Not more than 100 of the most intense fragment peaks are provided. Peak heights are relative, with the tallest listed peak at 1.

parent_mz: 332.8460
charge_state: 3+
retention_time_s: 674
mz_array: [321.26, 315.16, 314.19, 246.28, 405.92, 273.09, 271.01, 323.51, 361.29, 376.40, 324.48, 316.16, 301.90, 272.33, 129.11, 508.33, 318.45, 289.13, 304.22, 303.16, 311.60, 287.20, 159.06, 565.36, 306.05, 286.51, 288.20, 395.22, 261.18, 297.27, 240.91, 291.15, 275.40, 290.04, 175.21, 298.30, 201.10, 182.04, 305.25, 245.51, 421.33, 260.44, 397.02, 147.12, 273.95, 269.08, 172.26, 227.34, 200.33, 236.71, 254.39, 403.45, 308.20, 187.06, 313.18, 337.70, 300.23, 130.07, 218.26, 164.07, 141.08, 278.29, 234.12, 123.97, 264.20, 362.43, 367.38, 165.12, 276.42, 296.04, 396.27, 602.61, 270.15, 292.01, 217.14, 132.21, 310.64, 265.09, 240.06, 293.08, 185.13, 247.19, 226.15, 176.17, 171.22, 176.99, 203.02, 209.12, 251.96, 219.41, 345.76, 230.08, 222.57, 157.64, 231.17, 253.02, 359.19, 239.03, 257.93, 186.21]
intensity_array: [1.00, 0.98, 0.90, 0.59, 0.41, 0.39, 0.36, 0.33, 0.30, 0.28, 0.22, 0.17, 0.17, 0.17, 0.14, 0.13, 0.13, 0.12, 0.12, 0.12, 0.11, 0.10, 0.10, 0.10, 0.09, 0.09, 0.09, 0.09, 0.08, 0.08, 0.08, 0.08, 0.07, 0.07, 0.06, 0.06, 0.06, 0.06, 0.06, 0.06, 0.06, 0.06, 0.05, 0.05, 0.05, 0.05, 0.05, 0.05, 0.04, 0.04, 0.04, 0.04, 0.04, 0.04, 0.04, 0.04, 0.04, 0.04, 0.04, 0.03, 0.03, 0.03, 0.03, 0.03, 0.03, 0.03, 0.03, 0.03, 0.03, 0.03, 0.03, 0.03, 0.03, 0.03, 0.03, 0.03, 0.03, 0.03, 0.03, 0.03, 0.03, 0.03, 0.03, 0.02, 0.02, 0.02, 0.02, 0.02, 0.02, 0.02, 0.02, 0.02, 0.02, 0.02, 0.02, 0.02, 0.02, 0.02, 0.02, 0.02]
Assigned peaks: 175.21 is y1, 246.28 is y2, 271.01 is y7+++, 301.90 is y5++, 314.19 is y8+++, 361.29 is y3, 362.43 is y3 isotope, 376.40 is b7++, 395.22 is b4, 396.27 is b4 isotope, 405.92 is y7++, 508.33 is b5
Ranked matches:
1) GEHALKDAR - 75%
Precursor neutral mass: 995.516 Da

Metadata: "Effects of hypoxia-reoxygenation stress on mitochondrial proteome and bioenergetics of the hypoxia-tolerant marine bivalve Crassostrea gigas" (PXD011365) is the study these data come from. Material from Magallana gigas was analysed. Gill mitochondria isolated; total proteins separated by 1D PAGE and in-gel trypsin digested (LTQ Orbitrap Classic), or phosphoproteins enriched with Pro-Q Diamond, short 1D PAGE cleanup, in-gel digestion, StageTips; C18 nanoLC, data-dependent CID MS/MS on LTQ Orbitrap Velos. Recorded for this sample: material: gill mitochondria. The enzyme used for digestion was trypsin. Method used for fragmentation: CID. Fragment m/z values are accurate only to about 0.5.